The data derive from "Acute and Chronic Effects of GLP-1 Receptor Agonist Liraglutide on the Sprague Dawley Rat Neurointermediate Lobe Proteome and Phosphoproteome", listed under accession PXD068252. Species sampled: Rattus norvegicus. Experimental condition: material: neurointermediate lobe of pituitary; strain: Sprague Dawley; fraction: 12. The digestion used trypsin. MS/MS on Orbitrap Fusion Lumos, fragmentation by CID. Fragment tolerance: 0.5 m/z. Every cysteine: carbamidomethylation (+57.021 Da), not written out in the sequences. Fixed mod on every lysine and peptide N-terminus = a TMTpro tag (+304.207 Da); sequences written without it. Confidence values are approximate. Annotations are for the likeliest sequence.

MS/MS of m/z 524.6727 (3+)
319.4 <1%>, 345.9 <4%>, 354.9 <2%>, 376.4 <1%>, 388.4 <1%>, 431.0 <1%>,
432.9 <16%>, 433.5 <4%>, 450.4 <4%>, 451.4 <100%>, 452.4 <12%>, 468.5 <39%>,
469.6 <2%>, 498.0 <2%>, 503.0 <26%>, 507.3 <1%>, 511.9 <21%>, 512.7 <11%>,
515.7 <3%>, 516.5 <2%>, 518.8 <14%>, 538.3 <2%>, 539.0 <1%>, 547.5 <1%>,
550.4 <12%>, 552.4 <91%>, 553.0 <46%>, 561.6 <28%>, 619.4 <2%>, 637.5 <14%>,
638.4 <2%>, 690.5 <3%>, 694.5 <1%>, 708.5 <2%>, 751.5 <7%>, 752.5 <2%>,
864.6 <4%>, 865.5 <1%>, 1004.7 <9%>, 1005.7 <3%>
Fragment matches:
y4-H2O++ 345.9
b5++ 432.9
y1 451.4
y1 isotope 452.4
b6++ 468.5
b7-H2O++ 503.0
b7++ 511.9
parent-H2O+++ 518.8
y2 550.4
b8-H2O++ 552.4
b8++ 561.6
y3 637.5
y3 isotope 638.4
y4-H2O 690.5
b3 694.5
y4 708.5
b4 751.5
b4 isotope 752.5
b5 864.6
b5 isotope 865.5
b7-H2O 1004.7
b7-H2O isotope 1005.7
Rank 1: LLYGLASVK (high, 99%)
Modified residues: only the fixed ones
Theoretical neutral mass: 1570.9944 Da
Share of listed intensity explained: 82%
From protein: Glutamyl aminopeptidase (Enpep, P50123)
Position in protein: 810-818
Stretches of unproven order: L1-Y3